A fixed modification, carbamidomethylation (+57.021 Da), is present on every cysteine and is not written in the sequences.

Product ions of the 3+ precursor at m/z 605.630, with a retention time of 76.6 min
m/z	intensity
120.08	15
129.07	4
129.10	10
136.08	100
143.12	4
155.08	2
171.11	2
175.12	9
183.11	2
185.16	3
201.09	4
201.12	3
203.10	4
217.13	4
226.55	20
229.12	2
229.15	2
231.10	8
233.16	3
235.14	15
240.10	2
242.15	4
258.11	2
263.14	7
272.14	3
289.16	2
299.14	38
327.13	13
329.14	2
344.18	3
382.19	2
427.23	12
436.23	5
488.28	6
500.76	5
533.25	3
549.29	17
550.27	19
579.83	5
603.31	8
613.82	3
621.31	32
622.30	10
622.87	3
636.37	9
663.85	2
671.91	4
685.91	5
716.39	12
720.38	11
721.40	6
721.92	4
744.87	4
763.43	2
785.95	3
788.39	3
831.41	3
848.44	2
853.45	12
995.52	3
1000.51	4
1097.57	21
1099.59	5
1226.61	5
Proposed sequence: YYYVEPFHIDEAIR
How sure: very high
Mods: none
Formula: C87H119N19O24
Monoisotopic mass: 1813.8675 Da
Explained intensity: 58%
Cleavages seen: 9 of 13
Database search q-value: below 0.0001
Source protein: Glycosyl transferase (Ferpe_1851, H9UEF8)
Residues: 720-733
Organism: Fervidobacterium pennivorans
Precursor neutral mass: 1813.868 Da
Order not shown by the fragments: Y3-V4, E11-I13
Peaks accounted for:
120.08	15	immonium F
129.07	4	?
129.10	10	?
136.08	100	immonium Y
143.12	4	?
155.08	2	?
171.11	2	?
175.12	9	y1
183.11	2	?
185.16	3	?
201.09	4	internal EA
201.12	3	internal VE-CO
203.10	4	?
217.13	4	?
226.55	20	?
229.12	2	internal VE
229.15	2	?
231.10	8	?
233.16	3	?
235.14	15	internal YV-CO
240.10	2	?
242.15	4	?
258.11	2	?
263.14	7	internal YV
272.14	3	?
289.16	2	?
299.14	38	a2
327.13	13	b2
329.14	2	?
344.18	3	?
382.19	2	internal PFH
427.23	12	y7++
436.23	5	?
488.28	6	y4
500.76	5	y8++
533.25	3	?
549.29	17	y9++
550.27	19	?
579.83	5	?
603.31	8	y5
613.82	3	y10++
621.31	32	?
622.30	10	?
622.87	3	?
636.37	9	?
663.85	2	?
671.91	4	?
685.91	5	?
716.39	12	y6
720.38	11	?
721.40	6	?
721.92	4	?
744.87	4	y12++
763.43	2	?
785.95	3	?
788.39	3	?
831.41	3	?
848.44	2	?
853.45	12	y7
995.52	3	?
1000.51	4	y8
1097.57	21	y9
1099.59	5	?
1226.61	5	y10

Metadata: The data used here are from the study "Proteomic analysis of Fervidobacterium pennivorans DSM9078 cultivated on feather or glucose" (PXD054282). Organism of origin: Fervidobacterium pennivorans DSM 9078. Conditions of this sample: strain: DSM 9078; genome: CP003260. Enzymatic digestion was performed using trypsin. Instrument of acquisition: Orbitrap Exploris 480.